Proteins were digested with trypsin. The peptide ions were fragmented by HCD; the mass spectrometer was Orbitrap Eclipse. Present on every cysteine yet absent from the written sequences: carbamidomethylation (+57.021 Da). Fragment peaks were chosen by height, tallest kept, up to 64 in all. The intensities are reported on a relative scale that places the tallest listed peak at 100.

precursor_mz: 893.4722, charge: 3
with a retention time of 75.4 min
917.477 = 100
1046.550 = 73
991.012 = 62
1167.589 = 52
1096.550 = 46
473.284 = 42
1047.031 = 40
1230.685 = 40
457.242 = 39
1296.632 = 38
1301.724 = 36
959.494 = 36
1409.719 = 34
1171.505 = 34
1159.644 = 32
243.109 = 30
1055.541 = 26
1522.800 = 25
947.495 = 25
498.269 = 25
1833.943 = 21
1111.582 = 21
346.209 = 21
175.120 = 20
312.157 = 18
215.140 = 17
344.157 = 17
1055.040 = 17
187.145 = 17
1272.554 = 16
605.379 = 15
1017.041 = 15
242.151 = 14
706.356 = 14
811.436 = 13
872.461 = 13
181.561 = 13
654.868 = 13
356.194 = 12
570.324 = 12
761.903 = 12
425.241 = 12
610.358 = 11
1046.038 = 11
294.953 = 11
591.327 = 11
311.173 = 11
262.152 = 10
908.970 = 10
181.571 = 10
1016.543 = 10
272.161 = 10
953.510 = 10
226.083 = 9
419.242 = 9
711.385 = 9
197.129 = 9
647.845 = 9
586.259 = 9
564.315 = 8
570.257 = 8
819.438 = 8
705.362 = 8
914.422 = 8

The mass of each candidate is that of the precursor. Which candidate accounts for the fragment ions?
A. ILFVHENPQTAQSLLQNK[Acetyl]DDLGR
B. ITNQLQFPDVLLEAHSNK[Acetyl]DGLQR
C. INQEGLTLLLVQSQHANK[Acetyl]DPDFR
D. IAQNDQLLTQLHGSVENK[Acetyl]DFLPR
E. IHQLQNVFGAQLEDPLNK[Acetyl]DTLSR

Answer: B
Compare the matched b and y ions: 2 for A, 20 for B, 2 for C, 2 for D and 3 for E.

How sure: 99%
Peak annotations: [(175.120, "y(1) +R"), (473.284, "y(4) +GLQ"), (872.461, "y(7) +NK[Acetyl]D"), (959.494, "y(8) +S"), (1096.550, "y(9) +H"), (1167.589, "y(10) +A"), (1296.632, "y(11) +E"), (1409.719, "y(12) +L"), (705.362, "y(12)^2"), (1522.800, "y(13) +L"), (761.903, "y(13)^2"), (811.436, "y(14)^2 +V"), (1833.943, "y(16) +PD"), (917.477, "y(16)^2"), (991.012, "y(17)^2 +F"), (1055.040, "y(18)^2 +Q"), (1111.582, "y(19)^2 +L"), (215.140, "b(2) +IT"), (457.242, "b(4) +NQ"), (570.324, "b(5) +L"), (908.970, "y(16)-NH3^2"), (197.129, "b(2)-H2O"), (311.173, "b(3)-H2O"), (312.157, "b(3)-NH3"), (187.145, "a(2)"), (242.151, "QL internal"), (243.109, "NQ internal"), (344.157, "TNQ internal"), (356.194, "NQL internal"), (425.241, "PDVL internal"), (1055.541, "y(18)^2 iso1")]